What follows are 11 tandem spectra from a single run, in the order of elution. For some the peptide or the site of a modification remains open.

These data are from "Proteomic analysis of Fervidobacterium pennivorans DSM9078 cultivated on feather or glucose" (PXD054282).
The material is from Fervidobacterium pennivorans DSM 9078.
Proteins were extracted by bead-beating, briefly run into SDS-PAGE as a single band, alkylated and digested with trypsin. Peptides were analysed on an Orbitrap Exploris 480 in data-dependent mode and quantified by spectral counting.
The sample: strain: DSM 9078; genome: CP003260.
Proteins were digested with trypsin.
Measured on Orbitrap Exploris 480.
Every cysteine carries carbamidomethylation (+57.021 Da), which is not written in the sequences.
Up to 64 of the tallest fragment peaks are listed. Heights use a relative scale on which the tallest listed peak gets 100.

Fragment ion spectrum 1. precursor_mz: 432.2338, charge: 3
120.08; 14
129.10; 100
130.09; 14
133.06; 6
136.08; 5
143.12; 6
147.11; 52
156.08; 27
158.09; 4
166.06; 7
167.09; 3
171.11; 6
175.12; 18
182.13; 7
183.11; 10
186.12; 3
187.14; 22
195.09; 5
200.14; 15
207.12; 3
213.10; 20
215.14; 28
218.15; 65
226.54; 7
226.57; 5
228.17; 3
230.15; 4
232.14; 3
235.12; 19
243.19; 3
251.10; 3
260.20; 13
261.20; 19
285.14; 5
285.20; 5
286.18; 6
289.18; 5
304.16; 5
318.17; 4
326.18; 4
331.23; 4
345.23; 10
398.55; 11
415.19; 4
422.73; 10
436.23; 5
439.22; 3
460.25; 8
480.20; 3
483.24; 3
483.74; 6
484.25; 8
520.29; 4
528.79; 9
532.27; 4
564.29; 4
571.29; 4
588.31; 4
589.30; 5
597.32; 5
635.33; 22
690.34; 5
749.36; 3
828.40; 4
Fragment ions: y1-NH3+ (158.09) | y1+ (175.12) | y2+ (232.14) | y3+ (345.23) | y10+++ (398.55) | y4+ (460.25) | y9++ (528.79) | y5-H2O+ (571.29) | y5+ (589.30) | y10++ (597.32) | y6+ (690.34)
Candidate: THRPLTEDIGR
Confidence: very likely, 90%
Calculated monoisotopic mass: 1293.6789 Da
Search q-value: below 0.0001
Source protein: Iron-only hydrogenase maturation protein HydF (Ferpe_0282, H9UA80)

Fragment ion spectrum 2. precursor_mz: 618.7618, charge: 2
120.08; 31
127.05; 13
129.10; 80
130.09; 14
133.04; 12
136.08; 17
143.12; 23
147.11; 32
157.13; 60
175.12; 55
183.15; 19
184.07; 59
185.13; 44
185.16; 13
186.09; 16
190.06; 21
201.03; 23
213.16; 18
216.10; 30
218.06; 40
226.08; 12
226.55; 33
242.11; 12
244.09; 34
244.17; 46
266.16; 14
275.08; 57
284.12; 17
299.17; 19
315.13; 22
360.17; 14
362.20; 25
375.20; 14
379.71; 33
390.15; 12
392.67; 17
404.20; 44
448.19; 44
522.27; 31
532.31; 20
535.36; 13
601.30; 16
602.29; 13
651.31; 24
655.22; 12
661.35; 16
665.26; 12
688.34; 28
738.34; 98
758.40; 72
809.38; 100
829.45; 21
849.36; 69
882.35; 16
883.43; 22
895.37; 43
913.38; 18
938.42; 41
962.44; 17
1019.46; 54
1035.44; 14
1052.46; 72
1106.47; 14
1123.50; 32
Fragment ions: y1-H2O+ (129.10) | y1-NH3+ (130.09) | immonium C(cam) (133.04) | y1+ (147.11) | a2+ (190.06) | b2+ (218.06) | y2+ (244.17) | b3+ (275.08) | y3+ (404.20) | y7+ (849.36) | y8+ (962.44) | y9+ (1019.46)
Candidate: GCGLCAN(deam)VCPK
Confidence: very likely, 95%
Calculated monoisotopic mass: 1235.5097 Da
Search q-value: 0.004
Source protein: 2-oxoacid:acceptor oxidoreductase, delta subunit, pyruvate/2-ketoisovalerate family (Ferpe_1202, H9UCP7)

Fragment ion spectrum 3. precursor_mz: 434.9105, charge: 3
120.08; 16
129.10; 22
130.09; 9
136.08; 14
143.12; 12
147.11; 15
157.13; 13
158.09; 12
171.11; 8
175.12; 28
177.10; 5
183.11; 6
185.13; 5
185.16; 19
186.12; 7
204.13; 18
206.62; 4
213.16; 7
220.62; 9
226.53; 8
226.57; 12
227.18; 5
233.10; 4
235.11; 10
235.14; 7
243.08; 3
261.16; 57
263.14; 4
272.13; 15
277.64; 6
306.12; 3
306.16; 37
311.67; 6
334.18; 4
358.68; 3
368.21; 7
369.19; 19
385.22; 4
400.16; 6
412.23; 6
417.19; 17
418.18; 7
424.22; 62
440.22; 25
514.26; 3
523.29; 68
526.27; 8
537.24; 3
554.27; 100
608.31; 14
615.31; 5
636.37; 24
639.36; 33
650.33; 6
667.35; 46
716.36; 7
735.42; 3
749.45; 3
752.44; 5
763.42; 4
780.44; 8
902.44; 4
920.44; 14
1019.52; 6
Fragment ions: y1-H2O+ (129.10) | y1-NH3+ (130.09) | immonium Y (136.08) | y1+ (147.11) | int. IV-CO (185.16) | y2-H2O+ (186.12) | y2+ (204.13) | int. IV (213.16) | b4++ (220.62) | int. LI (227.18) | int. VY-CO (235.14) | y3+ (261.16) | int. VY (263.14) | b2+ (272.13) | b5++ (277.64) | b6++ (334.18) | b3+ (369.19) | a4+ (412.23) | y4+ (424.22) | b4+ (440.22) | y5+ (523.29) | a5+ (526.27) | b5-NH3+ (537.24) | b5+ (554.27) | y6+ (636.37) | a6+ (639.36) | b6-NH3+ (650.33) | b6+ (667.35) | y7+ (749.45) | a7+ (752.44) | b7+ (780.44)
Candidate: RDPANLIVYGGK
Confidence: near certain, 99%
Calculated monoisotopic mass: 1301.7092 Da
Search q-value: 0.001
Source protein: Urocanate hydratase (hutU, H9UEG2)

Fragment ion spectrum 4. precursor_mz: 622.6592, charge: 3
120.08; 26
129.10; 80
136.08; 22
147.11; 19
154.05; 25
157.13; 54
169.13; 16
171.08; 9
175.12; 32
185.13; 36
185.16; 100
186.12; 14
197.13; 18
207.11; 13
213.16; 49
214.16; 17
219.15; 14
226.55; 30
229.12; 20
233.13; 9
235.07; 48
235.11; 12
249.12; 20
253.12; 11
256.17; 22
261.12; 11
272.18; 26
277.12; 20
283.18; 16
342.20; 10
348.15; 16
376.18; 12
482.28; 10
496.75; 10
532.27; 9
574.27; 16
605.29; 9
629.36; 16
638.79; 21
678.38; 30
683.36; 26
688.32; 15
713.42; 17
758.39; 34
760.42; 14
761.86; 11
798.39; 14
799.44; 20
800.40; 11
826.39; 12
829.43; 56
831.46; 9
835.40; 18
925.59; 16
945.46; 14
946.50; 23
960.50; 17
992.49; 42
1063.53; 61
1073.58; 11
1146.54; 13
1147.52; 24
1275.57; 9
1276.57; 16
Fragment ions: y1-H2O+ (129.10) | immonium Y (136.08) | y1+ (147.11) | b2-CH4SO+ (171.08) | b2+ (235.07) | y14++ (678.38) | y8+ (760.42) | y9+ (831.46) | y10+ (960.50) | y11+ (1073.58)
Candidate: SM(ox)IYPGKIEAETGAAAIK
Confidence: very likely, 90%
Calculated monoisotopic mass: 1864.9605 Da
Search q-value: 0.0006
Source protein: DNA-directed RNA polymerase subunit beta' (rpoC, H9UF08)

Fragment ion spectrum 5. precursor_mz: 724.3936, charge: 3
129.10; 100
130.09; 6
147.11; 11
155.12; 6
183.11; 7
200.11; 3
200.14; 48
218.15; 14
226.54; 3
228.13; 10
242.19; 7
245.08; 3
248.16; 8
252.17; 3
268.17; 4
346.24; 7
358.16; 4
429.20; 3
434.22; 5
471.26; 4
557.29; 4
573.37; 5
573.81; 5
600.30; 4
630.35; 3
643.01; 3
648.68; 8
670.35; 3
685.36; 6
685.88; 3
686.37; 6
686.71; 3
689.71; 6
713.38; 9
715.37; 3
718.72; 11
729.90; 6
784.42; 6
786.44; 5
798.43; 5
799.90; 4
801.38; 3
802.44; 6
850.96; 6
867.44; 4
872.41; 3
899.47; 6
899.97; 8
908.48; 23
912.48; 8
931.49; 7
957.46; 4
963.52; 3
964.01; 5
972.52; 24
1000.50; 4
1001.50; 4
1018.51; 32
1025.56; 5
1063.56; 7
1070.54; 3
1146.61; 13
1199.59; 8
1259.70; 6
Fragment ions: no assignments
Candidate: no reliable match

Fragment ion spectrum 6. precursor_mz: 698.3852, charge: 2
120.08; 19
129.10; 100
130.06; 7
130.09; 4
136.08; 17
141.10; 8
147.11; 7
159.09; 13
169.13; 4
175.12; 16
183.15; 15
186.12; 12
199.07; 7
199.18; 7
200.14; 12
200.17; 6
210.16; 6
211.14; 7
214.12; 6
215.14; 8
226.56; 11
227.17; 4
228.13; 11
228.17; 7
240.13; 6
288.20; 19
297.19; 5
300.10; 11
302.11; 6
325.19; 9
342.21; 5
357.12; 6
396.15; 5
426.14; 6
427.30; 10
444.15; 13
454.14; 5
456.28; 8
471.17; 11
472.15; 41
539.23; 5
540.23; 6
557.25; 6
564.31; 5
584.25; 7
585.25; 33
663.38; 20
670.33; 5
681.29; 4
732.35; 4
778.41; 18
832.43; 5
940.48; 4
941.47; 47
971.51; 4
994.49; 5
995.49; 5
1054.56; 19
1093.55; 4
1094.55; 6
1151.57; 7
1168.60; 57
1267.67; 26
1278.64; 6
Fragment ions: immonium F (120.08) | immonium Y (136.08) | y1+ (175.12) | a2+ (200.17) | b2-H2O+ (210.16) | b2-NH3+ (211.14) | b2+ (228.17) | y2+ (288.20) | b3-NH3+ (325.19) | b3+ (342.21) | y4+ (564.31) | y5+ (663.38) | y6+ (778.41) | y7+ (941.47) | y8+ (1054.56) | y9-NH3+ (1151.57) | y9+ (1168.60) | y10+ (1267.67)
Candidate: KVNIYN(deam)VFELR
Confidence: near certain, 99%
Calculated monoisotopic mass: 1394.7558 Da
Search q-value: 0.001
Source protein: Alcohol dehydrogenase, class IV (Ferpe_1767, H9UE77)

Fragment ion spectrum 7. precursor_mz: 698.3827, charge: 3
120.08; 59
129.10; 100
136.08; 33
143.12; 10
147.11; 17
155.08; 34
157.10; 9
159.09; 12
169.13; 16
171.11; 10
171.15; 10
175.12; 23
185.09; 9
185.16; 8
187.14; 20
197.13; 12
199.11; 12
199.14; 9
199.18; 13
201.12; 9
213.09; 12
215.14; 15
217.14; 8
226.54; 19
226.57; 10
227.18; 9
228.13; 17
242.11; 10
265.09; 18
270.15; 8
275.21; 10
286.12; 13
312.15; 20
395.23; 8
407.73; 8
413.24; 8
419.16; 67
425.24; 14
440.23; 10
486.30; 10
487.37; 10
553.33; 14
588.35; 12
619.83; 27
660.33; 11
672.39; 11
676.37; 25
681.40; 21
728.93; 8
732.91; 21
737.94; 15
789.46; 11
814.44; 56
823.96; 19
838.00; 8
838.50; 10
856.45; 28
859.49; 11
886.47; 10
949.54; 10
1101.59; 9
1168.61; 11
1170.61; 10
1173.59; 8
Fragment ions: a2+ (143.12) | b2+ (171.11) | y2+ (265.09) | y4+ (419.16) | b14-H2O++ (672.39) | b14++ (681.40) | b15-H2O++ (728.93) | b15++ (737.94) | b17++ (838.00) | b17++ isotope (838.50) | b10+ (949.54)
Candidate: GLKGPDGKPVPTLTLLSPGMD
Confidence: likely, 80%
Competing matches: none of these (long shot, 20%)

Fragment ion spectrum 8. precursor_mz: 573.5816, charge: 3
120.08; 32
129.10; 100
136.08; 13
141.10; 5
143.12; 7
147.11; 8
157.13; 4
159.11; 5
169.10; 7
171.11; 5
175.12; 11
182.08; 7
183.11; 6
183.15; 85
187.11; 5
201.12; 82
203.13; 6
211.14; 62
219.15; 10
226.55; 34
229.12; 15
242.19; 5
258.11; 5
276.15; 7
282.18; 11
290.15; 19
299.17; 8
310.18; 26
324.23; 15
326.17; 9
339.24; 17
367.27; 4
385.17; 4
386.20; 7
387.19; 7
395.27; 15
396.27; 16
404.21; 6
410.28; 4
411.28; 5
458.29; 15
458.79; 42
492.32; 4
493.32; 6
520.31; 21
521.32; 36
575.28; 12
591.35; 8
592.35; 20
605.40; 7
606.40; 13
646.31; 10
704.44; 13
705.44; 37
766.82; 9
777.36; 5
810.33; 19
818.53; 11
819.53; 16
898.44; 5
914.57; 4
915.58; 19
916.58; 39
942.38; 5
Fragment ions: immonium F (120.08) | a2+ (159.11) | b2-H2O+ (169.10) | y1+ (175.12) | b2+ (187.11) | y2+ (290.15) | b4+ (387.19) | y5+ (575.28) | y6+ (646.31) | y14++ (766.82) | y7+ (777.36) | y15++ (810.33) | b9+ (942.38)
Candidate: VSAEDFEAAMAGLDDR + a sodium ion in place of a proton (+21.982 Da) (site open)
Confidence: toss-up, 40%
Competing matches: none of these (toss-up, 60%)

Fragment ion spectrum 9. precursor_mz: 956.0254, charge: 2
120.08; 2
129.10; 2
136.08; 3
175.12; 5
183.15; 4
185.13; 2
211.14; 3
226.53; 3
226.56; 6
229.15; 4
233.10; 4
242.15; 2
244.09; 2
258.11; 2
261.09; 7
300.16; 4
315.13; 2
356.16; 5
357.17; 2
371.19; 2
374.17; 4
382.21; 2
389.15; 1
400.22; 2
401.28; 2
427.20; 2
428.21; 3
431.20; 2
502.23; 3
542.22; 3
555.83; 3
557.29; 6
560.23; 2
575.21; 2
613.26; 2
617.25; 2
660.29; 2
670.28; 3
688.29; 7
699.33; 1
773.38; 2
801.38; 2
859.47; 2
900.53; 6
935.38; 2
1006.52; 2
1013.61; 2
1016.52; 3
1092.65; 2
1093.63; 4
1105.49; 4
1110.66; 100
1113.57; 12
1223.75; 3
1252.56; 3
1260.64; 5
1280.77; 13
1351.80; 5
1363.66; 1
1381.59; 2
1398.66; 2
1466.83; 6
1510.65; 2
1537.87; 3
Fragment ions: y1+ (175.12) | int. IP-CO (183.15) | int. LA (185.13) | int. IP (211.14) | a2+ (233.10) | int. AGI (242.15) | int. DAG (244.09) | int. ADA (258.11) | b2+ (261.09) | int. LAD (300.16) | int. ADAG (315.13) | b3-H2O+ (356.16) | int. LADA (371.19) | b3+ (374.17) | int. PLGN (382.21) | y3+ (401.28) | b4-H2O+ (427.20) | int. MLAD (431.20) | b5-H2O+ (542.22) | y10++ (555.83) | b5+ (560.23) | b6-H2O+ (613.26) | b7+ (688.29) | b8+ (801.38) | y8+ (900.53) | y9+ (1013.61) | y10-H2O+ (1092.65) | y10-NH3+ (1093.63) | y10+ (1110.66) | y11+ (1223.75) | y12+ (1280.77) | y13+ (1351.80) | y14+ (1466.83) | y15+ (1537.87)
Candidate: EMLADAGIPLGNQTVLLR
Confidence: near certain, 99%
Calculated monoisotopic mass: 1910.0295 Da
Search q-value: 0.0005
Source protein: L-lysine 2,3-aminomutase (Ferpe_0541, H9UAY6)

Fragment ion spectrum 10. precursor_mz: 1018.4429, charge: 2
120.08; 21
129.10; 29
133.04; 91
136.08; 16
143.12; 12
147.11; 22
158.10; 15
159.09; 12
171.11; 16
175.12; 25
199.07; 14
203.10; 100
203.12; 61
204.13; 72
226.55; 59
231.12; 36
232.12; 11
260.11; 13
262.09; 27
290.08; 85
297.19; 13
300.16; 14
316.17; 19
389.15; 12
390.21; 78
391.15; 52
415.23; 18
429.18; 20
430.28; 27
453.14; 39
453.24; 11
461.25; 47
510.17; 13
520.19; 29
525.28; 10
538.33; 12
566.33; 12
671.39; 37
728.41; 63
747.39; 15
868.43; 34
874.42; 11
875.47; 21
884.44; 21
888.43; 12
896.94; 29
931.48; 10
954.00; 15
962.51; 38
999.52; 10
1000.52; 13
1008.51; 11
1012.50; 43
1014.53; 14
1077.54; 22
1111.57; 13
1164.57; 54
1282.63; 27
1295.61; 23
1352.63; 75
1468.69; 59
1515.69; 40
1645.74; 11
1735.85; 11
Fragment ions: immonium F (120.08) | y1-H2O+ (129.10) | immonium C(cam) (133.04) | immonium Y (136.08) | y1+ (147.11) | immonium W (159.09) | a2+ (203.12) | y2+ (204.13) | b2+ (231.12) | int. VC (260.11) | int. CE-CO (262.09) | int. CE (290.08) | int. VCE (389.15) | y3+ (390.21) | b3+ (391.15) | int. FGPL (415.23) | int. CEY (453.14) | y4+ (461.25) | int. CEYG (510.17) | b4+ (520.19) | int. PLAWG (525.28) | y6+ (671.39) | y7+ (728.41) | y8+ (875.47) | y9+ (962.51) | y10+ (1077.54) | y11+ (1164.57) | y12+ (1295.61) | y13+ (1352.63) | y14+ (1515.69)
Candidate: MVCEYGMSDSFGPLAWGK selected as M+1
Confidence: near certain, 99%
Calculated monoisotopic mass: 2033.8685 Da
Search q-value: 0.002
Source protein: ATP-dependent zinc metalloprotease FtsH (ftsH, H9UAJ7)

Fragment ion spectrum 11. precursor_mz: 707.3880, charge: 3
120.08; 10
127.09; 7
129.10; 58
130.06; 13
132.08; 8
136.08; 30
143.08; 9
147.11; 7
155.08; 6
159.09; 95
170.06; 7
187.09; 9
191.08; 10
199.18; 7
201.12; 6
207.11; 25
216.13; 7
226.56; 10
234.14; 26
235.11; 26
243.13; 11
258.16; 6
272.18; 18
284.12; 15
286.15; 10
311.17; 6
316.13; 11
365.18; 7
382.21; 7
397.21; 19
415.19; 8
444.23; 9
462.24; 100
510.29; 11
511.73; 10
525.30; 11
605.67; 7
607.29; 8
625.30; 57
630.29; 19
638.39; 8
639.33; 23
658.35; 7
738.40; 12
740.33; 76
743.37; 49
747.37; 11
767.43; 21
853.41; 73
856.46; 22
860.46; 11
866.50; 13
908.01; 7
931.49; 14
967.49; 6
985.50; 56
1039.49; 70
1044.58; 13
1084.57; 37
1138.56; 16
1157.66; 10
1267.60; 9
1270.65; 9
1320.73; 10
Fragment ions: immonium Y (136.08) | a2+ (207.11) | b2+ (235.11) | y6-H2O++ (365.18) | y17+++ (605.67) | y6+ (747.37) | y7+ (860.46) | y17++ (908.01) | y8+ (931.49) | y9+ (1044.58) | y10+ (1157.66) | y11+ (1320.73)
Candidate: AYAPGGVALYILALTDNKNR
Confidence: very likely, 90%
Calculated monoisotopic mass: 2119.1426 Da
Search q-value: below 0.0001
Source protein: Probable transcriptional regulatory protein Ferpe_1384 (Ferpe_1384, H9UD65)